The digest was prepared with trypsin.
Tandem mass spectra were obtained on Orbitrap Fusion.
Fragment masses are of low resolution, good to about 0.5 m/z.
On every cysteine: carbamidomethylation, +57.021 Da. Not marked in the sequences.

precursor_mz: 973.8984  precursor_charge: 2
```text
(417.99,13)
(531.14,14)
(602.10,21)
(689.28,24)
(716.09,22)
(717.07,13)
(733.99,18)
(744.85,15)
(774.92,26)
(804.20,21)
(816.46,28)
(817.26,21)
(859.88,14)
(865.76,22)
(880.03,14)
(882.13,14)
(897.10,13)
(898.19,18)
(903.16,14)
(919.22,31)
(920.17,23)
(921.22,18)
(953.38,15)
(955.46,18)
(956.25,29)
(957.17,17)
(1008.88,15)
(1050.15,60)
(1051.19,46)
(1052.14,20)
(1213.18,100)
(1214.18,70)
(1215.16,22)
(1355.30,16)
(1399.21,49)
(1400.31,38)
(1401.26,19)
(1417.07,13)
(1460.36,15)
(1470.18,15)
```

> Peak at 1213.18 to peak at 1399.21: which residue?
Gap 186.03: tryptophan (W), residue mass 186.08.

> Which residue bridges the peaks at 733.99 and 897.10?
The match is tyrosine (Y): gap 163.11, residue mass 163.06.

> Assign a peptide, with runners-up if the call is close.
- ESMEAWYMDDSALDQR, probability 0.99

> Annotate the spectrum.
417.99 y3 | 531.14 y4 | 602.10 y5 | 689.28 y6 | 804.20 y7 | 919.22 y8 | 1050.15 y9 | 1213.18 y10 | 1399.21 y11 | 1470.18 y12 | 865.76 y14^2+ | 733.99 b6 | 897.10 b7 | 716.09 b6-H2O | 717.07 b6-H2O 13C | 920.17 y8 13C | 1051.19 y9 13C | 1214.18 y10 13C | 1400.31 y11 13C